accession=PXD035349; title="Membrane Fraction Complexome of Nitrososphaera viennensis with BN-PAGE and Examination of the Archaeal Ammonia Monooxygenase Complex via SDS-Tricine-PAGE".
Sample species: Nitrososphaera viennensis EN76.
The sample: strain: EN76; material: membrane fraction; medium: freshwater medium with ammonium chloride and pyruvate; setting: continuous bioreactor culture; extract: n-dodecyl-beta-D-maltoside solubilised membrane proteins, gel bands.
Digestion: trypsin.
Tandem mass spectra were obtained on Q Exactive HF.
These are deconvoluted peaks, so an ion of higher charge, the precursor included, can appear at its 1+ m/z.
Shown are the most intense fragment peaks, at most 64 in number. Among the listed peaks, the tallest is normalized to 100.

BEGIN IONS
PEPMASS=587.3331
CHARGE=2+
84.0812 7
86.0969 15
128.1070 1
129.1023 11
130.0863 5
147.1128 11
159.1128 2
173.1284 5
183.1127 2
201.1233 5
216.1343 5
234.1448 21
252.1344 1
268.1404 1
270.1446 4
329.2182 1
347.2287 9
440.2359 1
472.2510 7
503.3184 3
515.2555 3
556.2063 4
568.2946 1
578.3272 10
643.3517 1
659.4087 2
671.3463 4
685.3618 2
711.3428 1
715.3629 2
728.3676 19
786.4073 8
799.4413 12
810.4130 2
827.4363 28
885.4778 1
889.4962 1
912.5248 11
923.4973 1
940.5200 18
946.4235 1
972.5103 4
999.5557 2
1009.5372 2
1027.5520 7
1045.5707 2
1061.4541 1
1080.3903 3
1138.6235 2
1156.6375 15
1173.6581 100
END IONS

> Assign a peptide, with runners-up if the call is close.
QRTEGVGVLSK [confident]

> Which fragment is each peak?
[(84.0812, "imm. K-17"), (86.0969, "imm. L/I"), (129.1023, "y1-18"), (130.0863, "y1-17"), (147.1128, "y1"), (173.1284, "int. LS-28"), (183.1127, "int. LS-18"), (201.1233, "int. LS"), (216.1343, "y2-18"), (234.1448, "y2"), (268.1404, "b2-17"), (329.2182, "y3-18"), (347.2287, "y3"), (503.3184, "y5"), (515.2555, "b4"), (578.3272, "p-18^2"), (643.3517, "a6"), (659.4087, "y7"), (671.3463, "b6"), (711.3428, "b7-17"), (728.3676, "b7"), (799.4413, "a8"), (810.4130, "b8-17"), (827.4363, "b8"), (889.4962, "y9"), (912.5248, "a9"), (923.4973, "b9-17"), (940.5200, "b9"), (999.5557, "a10"), (1009.5372, "b10-18"), (1027.5520, "b10"), (1173.6581, "p")]

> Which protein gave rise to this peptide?
NADH-quinone oxidoreductase subunit D (nuoD, A0A060HPD0), residues 217 to 227.

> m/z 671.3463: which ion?
The ion observed at m/z 671.3463 is b6. It represents the first 6 residues (QRTEGV), charge 1+.

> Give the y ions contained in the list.
y1, y2, y3, y5, y7 and y9.